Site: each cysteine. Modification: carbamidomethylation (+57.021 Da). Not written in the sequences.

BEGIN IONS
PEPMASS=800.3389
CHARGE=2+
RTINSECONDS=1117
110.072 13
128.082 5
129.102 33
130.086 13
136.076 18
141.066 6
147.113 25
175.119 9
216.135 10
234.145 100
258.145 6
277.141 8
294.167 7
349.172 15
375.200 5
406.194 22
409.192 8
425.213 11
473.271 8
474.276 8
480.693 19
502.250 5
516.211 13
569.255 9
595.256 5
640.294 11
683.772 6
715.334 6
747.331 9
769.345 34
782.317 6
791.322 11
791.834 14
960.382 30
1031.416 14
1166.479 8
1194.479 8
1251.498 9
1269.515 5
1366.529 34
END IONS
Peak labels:
147.113,y(1) +K
234.145,y(2) +S
349.172,y(3) +N(deam)
406.194,y(4) +G
569.255,y(5) +Y
640.294,y(6) +A
294.167,b(2) +HR
409.192,b(3) +D
595.256,b(5) +GE
960.382,b(8) +SYD
480.693,b(8)^2
1031.416,b(9) +A
516.211,b(9)^2
1194.479,b(10) +Y
1251.498,b(11) +G
1366.529,b(12) +N(deam)
683.772,b(12)^2
129.102,y(1)-H2O
130.086,y(1)-NH3
216.135,y(2)-H2O
277.141,b(2)-NH3
1166.479,a(10)
791.322,precursor-H2O^2
110.072,imm. H
136.076,imm. Y
Possible peptides: {"HRDGESYDAYGN(deam)SK": 0.99}
Mods: deamidation on N12; Molecular formula: C66H94N20O27; Monoisotopic mass: 1598.6597 Da; Precursor error: +2.2 ppm; Intensity explained: 77%; Bond coverage: 9 of 13; Precursor neutral mass: 1598.663 Da

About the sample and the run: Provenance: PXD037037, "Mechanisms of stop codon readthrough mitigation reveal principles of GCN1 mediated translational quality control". The study covers Caenorhabditis elegans and Homo sapiens. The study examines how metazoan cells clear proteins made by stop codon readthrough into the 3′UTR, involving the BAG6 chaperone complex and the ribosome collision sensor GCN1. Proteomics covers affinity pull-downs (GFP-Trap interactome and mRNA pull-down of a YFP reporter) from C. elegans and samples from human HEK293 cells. Digest: trypsin. Fragmentation was carried out by HCD, with Q Exactive HF as the instrument.